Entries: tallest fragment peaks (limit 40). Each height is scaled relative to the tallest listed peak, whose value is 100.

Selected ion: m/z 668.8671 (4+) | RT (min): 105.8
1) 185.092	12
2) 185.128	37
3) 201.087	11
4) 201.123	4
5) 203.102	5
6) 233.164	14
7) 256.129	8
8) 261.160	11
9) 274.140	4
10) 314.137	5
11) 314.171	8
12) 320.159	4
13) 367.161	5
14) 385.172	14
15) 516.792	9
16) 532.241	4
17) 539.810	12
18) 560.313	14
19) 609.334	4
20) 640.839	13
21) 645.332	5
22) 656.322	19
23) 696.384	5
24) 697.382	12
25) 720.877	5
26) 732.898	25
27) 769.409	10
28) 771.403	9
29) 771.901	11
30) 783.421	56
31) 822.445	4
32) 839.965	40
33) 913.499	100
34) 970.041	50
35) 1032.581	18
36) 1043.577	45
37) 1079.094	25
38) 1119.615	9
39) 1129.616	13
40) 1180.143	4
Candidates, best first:
  LAETTAFIFLTALSDREPHLTGLR, probability 0.99
Precursor error: +2.2 ppm
Matched intensity: 80%
Bonds covered: 13 of 23
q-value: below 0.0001
Protein: Two component transcriptional regulator, LuxR family (Pden_4740, A1BBA7)
Position in protein: 25-48
Organism: Paracoccus denitrificans
Measured neutral mass: 2671.439 Da
Residues whose order the peaks leave open: L1-A2, S14-D15, R16-R24
Fragment ions:
1) 185.092	12 int(TT-H2O)
2) 185.128	37 b2
3) 201.087	11 int(AE)
4) 201.123	4 int(LS)
5) 203.102	5 int(TT)
6) 233.164	14 int(FI-CO)
7) 256.129	8 int(TTA-H2O)
8) 261.160	11 int(FI)
9) 274.140	4 int(TTA)
10) 314.137	5 unassigned
11) 314.171	8 b3
12) 320.159	4 int(TAF)
13) 367.161	5 unassigned
14) 385.172	14 unassigned
15) 516.792	9 unassigned
16) 532.241	4 unassigned
17) 539.810	12 y9 2+
18) 560.313	14 y15 3+
19) 609.334	4 y16 3+
20) 640.839	13 y11 2+
21) 645.332	5 unassigned
22) 656.322	19 unassigned
23) 696.384	5 unassigned
24) 697.382	12 y12 2+
25) 720.877	5 unassigned
26) 732.898	25 y13 2+
27) 769.409	10 unassigned
28) 771.403	9 unassigned
29) 771.901	11 unassigned
30) 783.421	56 y14 2+
31) 822.445	4 unassigned
32) 839.965	40 y15 2+
33) 913.499	100 y16 2+
34) 970.041	50 y17 2+
35) 1032.581	18 unassigned
36) 1043.577	45 y18 2+
37) 1079.094	25 y19 2+
38) 1119.615	9 unassigned
39) 1129.616	13 y20 2+
40) 1180.143	4 y21 2+

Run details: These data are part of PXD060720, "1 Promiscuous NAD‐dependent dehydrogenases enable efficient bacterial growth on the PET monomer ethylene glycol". Sample from Paracoccus denitrificans SD1. The peptides come from proteins digested with trypsin. MS/MS on Orbitrap Exploris 480, fragmentation by HCD.